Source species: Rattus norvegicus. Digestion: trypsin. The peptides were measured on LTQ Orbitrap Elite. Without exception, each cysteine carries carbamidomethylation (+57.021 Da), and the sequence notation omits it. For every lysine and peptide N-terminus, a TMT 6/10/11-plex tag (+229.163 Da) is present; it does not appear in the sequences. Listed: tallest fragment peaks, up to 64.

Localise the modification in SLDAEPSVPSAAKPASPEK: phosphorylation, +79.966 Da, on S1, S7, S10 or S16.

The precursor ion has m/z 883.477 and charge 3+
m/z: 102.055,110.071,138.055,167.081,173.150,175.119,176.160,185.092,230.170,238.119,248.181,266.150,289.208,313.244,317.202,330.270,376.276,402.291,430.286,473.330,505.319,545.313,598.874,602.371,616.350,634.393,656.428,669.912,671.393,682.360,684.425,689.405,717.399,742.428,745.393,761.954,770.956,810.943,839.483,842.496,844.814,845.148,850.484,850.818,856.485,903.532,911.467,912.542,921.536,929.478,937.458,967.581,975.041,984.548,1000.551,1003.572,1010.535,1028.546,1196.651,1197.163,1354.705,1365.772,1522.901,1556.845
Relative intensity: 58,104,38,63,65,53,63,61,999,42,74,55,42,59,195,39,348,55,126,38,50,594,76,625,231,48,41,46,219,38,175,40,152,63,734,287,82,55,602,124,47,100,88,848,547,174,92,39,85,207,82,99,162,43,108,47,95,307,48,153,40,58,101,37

Agreement with b13++ at 856.485, y6 at 937.458 and b12 at 1354.705 is found for S16 but not for S10. S16, not S7, is consistent with b13++ at 856.485, b7 at 929.478 and b8 at 1028.546. Looking at b3 at 545.313, b5 at 745.393 and b13++ at 856.485, the match is with S16, not with S1. The site is S16, and the peptide is written SLDAEPSVPSAAKPAS[Phospho]PEK.

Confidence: near certain, 99%
Fragment ions:
  376.276 y1
  505.319 y2
  602.371 y3
  937.458 y6
  810.943 y11++
  317.202 b1
  430.286 b2
  545.313 b3
  616.350 b4
  745.393 b5
  929.478 b7
  1028.546 b8
  1354.705 b12
  856.485 b13++
  671.393 y4-H3PO4
  742.428 y5-H3PO4
  839.483 y6-H3PO4
  598.874 y7-H3PO4++
  634.393 y8-H3PO4++
  669.912 y9-H3PO4++
  1522.901 y11-H3PO4
  761.954 y11-H3PO4++
  903.532 y14-H3PO4++
  1003.572 y16-H3PO4++
  911.467 b7-H2O
  1010.535 b8-H2O
  975.041 b16-H3PO4++
  289.208 a1
  402.291 a2
  717.399 a5
  1000.551 a8
  850.818 precursor-H3PO4+++
  167.081 int. PS-H2O
  185.092 int. PS
  684.425 int. PSAAK
  102.055 immonium E
  230.170 whole tag